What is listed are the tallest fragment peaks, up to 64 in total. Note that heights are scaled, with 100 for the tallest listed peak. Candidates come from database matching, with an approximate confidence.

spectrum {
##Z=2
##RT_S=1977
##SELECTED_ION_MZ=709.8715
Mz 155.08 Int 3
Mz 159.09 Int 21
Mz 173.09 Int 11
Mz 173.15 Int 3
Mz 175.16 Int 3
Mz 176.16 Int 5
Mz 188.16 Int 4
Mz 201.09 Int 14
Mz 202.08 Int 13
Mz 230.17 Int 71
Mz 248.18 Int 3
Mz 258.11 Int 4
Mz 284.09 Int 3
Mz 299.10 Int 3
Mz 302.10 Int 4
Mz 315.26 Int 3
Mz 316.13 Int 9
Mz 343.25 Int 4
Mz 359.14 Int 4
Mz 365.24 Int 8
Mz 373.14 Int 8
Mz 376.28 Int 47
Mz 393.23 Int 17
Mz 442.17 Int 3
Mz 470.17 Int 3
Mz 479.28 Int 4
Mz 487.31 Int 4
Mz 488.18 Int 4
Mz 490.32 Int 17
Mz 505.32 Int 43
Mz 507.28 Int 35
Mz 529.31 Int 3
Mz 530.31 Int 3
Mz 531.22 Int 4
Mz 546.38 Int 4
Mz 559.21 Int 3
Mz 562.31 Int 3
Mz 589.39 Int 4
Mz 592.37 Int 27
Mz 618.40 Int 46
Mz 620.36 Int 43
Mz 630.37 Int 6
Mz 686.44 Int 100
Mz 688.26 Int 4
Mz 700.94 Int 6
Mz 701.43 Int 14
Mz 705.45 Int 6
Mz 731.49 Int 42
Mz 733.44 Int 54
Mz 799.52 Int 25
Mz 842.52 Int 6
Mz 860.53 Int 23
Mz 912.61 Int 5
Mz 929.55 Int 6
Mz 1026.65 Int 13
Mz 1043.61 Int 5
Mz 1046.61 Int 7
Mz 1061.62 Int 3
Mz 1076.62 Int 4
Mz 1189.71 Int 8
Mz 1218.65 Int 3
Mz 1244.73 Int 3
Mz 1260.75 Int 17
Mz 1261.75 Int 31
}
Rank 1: AEGDWELLEK[TMT6plex], very strong, 99%
Elemental formula: C61[13C]4H100N13[15N]O21
Precursor error: -0.5 ppm
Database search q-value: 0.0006
Ion assignments: 159.09 [W immonium], 173.09 [a2+], 201.09 [b2+], 230.17 [cleaved tag], 258.11 [b3+], 359.14 [int GDW], 373.14 [b4+], 376.28 [y1+], 487.31 [y2-H2O+], 488.18 [int EGDW], 505.32 [y2+], 531.22 [a5+], 559.21 [b5+], 618.40 [y3+], 688.26 [b6+], 731.49 [y4+], 842.52 [y5-H2O+], 860.53 [y5+], 1046.61 [y6+], 1218.65 [y8+]

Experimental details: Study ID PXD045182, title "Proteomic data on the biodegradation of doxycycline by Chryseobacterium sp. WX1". Sample: Chryseobacterium sp. P567. Conditions of this sample: strain: WX1; material: cells; time: 24 h; medium: doxycycline degradation medium. Proteins were subjected to digestion with trypsin. Fragmentation by HCD; spectra measured on Orbitrap Exploris 480.